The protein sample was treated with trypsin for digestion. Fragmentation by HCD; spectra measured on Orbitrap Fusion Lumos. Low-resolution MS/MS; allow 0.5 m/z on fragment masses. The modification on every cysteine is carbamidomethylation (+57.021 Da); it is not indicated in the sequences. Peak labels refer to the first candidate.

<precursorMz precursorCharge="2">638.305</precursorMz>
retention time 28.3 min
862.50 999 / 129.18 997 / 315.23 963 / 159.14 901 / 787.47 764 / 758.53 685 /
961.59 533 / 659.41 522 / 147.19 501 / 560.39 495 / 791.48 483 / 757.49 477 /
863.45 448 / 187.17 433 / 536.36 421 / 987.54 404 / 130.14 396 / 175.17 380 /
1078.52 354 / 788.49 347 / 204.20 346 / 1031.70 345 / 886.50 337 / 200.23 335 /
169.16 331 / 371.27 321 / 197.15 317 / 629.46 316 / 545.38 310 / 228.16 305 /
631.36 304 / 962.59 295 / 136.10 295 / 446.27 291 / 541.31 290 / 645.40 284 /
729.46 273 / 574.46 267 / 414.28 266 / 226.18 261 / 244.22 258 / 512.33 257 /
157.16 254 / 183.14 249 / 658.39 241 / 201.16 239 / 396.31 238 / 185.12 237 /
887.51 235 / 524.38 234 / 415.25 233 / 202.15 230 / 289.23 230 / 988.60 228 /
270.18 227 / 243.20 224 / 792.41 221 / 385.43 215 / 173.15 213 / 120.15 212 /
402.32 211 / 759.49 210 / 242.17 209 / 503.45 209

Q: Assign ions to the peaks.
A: 147.19 (y1); 204.20 (y2); 446.27 (y4); 545.38 (y5); 658.39 (y6); 729.46 (y7); 129.18 (y1-H2O); 185.12 (b2-NH3); 289.23 (a3); 629.46 (parent-H2O++)

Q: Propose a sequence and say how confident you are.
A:
* SNDDDAIVIEGK: 0.99

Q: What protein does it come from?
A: Dystonin-like (A0A913WYD5), residues 8481 to 8492.

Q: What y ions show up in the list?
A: y1, y2, y4, y5, y6 and y7.

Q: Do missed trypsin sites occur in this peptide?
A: No missed cleavages.